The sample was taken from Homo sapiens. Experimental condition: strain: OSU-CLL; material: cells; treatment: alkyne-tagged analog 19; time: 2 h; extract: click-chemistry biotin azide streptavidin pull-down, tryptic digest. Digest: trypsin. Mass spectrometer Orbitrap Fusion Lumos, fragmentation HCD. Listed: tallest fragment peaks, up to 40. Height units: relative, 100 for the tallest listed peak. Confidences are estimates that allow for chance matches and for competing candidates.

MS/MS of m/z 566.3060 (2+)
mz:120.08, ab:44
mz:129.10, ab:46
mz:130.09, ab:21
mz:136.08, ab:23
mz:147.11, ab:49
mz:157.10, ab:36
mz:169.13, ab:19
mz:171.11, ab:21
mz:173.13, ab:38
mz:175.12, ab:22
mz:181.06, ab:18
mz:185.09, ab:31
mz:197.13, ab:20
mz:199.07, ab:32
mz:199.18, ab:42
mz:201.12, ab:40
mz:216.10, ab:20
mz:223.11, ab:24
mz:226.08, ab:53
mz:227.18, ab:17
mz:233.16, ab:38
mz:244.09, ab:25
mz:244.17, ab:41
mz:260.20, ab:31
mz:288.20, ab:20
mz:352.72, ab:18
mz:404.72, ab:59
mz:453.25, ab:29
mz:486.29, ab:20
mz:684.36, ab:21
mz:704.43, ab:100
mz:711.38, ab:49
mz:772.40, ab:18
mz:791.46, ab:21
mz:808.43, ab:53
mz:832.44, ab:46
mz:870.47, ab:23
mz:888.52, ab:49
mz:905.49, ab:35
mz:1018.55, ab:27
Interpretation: ENPSPLFSIK (prob. 99%)
Calculated mass: 1130.5972 Da
Explained intensity: 36%
Bonds covered: 5 of 9
Source protein: PHD and RING finger domain-containing protein 1 (PHRF1, Q9P1Y6)
Residues: 811-820
Matched peaks: {"120.08": "imm F", "129.10": "y1-H2O", "130.09": "y1-NH3", "147.11": "y1", "216.10": "a2", "226.08": "b2-H2O", "244.09": "b2", "260.20": "y2", "352.72": "y6 2+", "704.43": "y6", "791.46": "y7", "888.52": "y8"}